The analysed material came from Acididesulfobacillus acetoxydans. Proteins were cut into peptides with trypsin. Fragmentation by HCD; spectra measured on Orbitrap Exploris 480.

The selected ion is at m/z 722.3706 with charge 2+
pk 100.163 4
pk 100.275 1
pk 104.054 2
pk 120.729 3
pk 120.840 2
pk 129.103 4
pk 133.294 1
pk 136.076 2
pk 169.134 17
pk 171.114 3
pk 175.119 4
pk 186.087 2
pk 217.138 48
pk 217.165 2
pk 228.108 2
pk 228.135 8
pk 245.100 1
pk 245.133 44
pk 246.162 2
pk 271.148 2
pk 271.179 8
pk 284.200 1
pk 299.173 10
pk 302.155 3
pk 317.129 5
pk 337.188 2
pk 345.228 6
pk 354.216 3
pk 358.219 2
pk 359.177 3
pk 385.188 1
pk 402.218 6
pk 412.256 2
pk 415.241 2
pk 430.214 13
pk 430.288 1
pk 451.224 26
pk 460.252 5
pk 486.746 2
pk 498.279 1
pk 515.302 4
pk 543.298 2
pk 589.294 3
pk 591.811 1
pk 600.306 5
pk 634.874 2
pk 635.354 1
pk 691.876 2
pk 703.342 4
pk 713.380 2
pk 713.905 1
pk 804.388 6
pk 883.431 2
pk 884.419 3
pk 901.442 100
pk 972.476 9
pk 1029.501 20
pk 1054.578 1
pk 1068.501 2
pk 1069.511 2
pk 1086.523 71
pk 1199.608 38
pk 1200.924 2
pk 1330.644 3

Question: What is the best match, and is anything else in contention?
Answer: IMIGGAPTNEDVAR
How sure: confident

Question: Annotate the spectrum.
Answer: 901.442 -> y(8), 1086.523 -> y(11), 217.138 -> a(2), 245.133 -> b(2), 1199.608 -> y(12), 451.224 -> y(8) 2+, 1029.501 -> y(10), 299.173 -> IGGA internal, 972.476 -> y(9), 228.135 -> IGG internal, 345.228 -> y(3), 804.388 -> y(7), 600.306 -> y(12) 2+, 460.252 -> y(4), 175.119 -> y(1), 703.342 -> y(6), 515.302 -> a(6), 359.177 -> MIGG internal, 589.294 -> y(5), 302.155 -> MIG internal, 171.114 -> IG internal, 884.419 -> y(8)-NH3, 1330.644 -> y(13), 486.746 -> y(9) 2+, 883.431 -> y(8)-H2O, 543.298 -> b(6), 104.054 -> Imm-M, 186.087 -> GGA internal, 415.241 -> b(4), 1068.501 -> y(11)-H2O, 358.219 -> b(3)